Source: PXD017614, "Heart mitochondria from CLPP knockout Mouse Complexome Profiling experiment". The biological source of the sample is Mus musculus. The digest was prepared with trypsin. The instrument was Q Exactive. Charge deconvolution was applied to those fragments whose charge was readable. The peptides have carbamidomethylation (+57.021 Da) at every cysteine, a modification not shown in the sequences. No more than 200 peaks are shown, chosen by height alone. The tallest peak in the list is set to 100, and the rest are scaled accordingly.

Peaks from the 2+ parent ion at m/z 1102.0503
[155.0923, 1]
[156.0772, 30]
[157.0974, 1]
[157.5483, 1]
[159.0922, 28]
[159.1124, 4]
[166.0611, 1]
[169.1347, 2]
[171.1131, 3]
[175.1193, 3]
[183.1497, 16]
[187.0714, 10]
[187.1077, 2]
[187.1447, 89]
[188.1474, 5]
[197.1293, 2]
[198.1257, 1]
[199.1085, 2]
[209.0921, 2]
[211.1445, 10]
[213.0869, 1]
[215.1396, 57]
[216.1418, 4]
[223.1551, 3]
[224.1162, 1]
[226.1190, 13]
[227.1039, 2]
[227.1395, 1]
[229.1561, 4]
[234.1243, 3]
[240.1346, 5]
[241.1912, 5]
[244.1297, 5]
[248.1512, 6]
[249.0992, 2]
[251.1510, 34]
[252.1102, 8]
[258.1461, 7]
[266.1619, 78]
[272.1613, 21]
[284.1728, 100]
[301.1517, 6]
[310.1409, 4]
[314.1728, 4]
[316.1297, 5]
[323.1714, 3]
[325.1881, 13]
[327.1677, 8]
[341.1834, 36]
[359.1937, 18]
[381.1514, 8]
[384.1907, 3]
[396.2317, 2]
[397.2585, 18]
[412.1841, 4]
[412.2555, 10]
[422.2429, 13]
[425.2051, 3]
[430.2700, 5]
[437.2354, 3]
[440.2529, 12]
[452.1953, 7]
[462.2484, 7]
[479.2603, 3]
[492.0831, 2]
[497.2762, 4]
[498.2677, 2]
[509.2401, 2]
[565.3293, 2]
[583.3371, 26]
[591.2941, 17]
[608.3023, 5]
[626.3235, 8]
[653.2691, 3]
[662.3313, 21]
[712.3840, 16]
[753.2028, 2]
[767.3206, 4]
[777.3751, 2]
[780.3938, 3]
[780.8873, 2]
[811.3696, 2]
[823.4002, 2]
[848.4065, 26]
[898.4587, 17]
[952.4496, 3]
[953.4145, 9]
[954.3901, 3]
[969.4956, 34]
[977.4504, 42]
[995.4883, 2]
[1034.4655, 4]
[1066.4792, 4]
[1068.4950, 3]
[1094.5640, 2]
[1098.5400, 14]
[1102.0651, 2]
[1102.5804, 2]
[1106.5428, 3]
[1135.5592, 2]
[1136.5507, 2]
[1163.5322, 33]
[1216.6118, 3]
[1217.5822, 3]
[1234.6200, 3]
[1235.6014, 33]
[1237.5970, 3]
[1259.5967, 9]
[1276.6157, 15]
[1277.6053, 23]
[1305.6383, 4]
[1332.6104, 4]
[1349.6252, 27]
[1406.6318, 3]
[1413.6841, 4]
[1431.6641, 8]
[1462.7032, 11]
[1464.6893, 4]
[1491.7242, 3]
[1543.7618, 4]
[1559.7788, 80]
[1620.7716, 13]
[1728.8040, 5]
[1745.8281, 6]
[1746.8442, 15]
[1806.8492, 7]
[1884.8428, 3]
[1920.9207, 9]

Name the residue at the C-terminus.
That is lysine (K).

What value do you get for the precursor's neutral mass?
2202.086 Da. Working: subtract the proton mass 1.00728 from the m/z, then multiply by 2.

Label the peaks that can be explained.
- 284.1728: y_2 +HK
- 397.2585: y_3 +L
- 583.3371: y_4 +W
- 712.3840: y_5 +E
- 898.4587: y_6 +W
- 969.4956: y_7 +A
- 1098.5400: y_8 +E
- 1235.6014: y_9 +H
- 1559.7788: y_12 +PIN
- 780.3938: y_12^2+
- 215.1396: b_2 +TL
- 272.1613: b_3 +G
- 359.1937: b_4 +S
- 1234.6200: b_12
- 1305.6383: b_13 +A
- 1491.7242: b_14 +W
- 1620.7716: b_15 +E
- 1806.8492: b_16 +W
- 266.1619: y_2-H2O
- 565.3293: y_4-H2O
- 1332.6104: y_10-NH3
- 1728.8040: y_14-NH3
- 197.1293: b_2-H2O
- 341.1834: b_4-H2O
- 440.2529: b_5-H2O
- 497.2762: b_6-H2O
- 1217.5822: b_12-NH3
- 187.1447: a_2
- 157.0974: internal-VG
- 159.1124: internal-SV-CO
- 171.1131: internal-LG
- 183.1497: internal-PI-CO
- 187.0714: internal-GE
- 187.1077: internal-SV
- 199.1085: internal-EP-CO
- 209.0921: internal-EP-H2O
- 211.1445: internal-PI
- 223.1551: internal-LH-CO
- 224.1162: internal-NH-CO
- 226.1190: internal-GSV-H2O
- 227.1039: internal-EP
- 240.1346: internal-LGS-H2O
- 244.1297: internal-GSV
- 251.1510: internal-LH
- 252.1102: internal-NH
- 258.1461: internal-LGS
- 301.1517: internal-GSVG
- 316.1297: internal-WE
- 325.1881: internal-PIN
- 381.1514: internal-NHE
- 462.2484: internal-PINH
- 591.2941: internal-PINHE
- 662.3313: internal-PINHEA
- 159.0922: immonium W
- 188.1474: a_2 iso1
- 216.1418: b_2 iso1

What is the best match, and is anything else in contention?
TLGSVGEPINHEAWEWLHK - 99%

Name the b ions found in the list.
b2, b3, b4, b12, b13, b14, b15 and b16.

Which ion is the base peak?
The identity of the m/z 284.1728 peak is y_2: the last 2 residues (HK), charge 1+.

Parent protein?
Acetyl-coenzyme A synthetase 2-like, mitochondrial (Acss1, Q99NB1), residues 405 to 423.

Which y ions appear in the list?
y2, y3, y4, y5, y6, y7, y8, y9 and y12.